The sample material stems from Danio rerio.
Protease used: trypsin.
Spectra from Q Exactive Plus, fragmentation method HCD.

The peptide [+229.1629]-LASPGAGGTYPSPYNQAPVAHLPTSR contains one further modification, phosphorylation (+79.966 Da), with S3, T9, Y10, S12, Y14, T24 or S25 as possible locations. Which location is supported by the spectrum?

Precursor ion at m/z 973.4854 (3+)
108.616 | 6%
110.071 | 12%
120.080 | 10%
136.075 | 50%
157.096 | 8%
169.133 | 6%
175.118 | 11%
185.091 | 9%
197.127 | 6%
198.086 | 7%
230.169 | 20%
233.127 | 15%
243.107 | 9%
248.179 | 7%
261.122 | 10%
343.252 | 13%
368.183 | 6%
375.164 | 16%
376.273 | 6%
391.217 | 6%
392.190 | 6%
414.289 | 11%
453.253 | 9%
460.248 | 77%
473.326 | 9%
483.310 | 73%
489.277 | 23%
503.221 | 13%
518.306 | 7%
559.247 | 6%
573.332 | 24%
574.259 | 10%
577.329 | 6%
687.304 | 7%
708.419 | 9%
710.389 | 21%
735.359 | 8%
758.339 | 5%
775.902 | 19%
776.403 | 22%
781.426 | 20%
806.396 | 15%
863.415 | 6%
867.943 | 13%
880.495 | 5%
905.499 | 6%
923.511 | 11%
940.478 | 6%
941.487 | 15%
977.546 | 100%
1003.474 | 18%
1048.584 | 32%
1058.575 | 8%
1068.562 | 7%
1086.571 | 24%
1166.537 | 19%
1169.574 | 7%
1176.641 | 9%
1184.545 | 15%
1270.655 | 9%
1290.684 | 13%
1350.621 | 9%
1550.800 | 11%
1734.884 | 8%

The signal assigned to b5 at 735.359, b6 at 806.396 and y23^2 at 1169.574 is compatible with S3 and not with T9. b5 at 735.359, b6 at 806.396 and y23^2 at 1169.574 can be explained by S3 but not by Y10. With the modification on S3 there is a fit to b6 at 806.396, y16^2 at 867.943 and b10 at 1184.545; with it on S12 there is not. Result: site S3, [+229.1629]-LAS[+79.9663]PGAGGTYPSPYNQAPVAHLPTSR.

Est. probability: 99%
Identified fragments: imm H (110.071), imm Y (136.075), int PS-CO (157.096), int PV-CO (169.133), y1 (175.118), int PS (185.091), int PV (197.127), tag ion (230.169), int YP-CO (233.127), int NQ (243.107), int YP (261.122), b1 (343.252), int PYN (375.164), y7^2 (391.217), b2 (414.289), y4 (460.248), b3-H3PO4 (483.310), y9^2 (489.277), int PYNQ (503.221), int PVAHL (518.306), int PSPYN (559.247), y5 (573.332), int PYNQA (574.259), int PSPYNQ (687.304), b6-H3PO4 (708.419), y6 (710.389), b5 (735.359), y14^2 (775.902), y14^2+i (776.403), y7 (781.426), b6 (806.396), b7 (863.415), y16^2 (867.943), y8 (880.495), b9-H3PO4 (923.511), y17-H2O^2 (940.478), y9 (977.546), b9-H2O (1003.474), y10 (1048.584), b10-H3PO4 (1086.571), b10-H2O (1166.537), y23^2 (1169.574), y11 (1176.641), b10 (1184.545), b12-H3PO4 (1270.655), y12 (1290.684), b12-H2O (1350.621), y14 (1550.800), y16 (1734.884)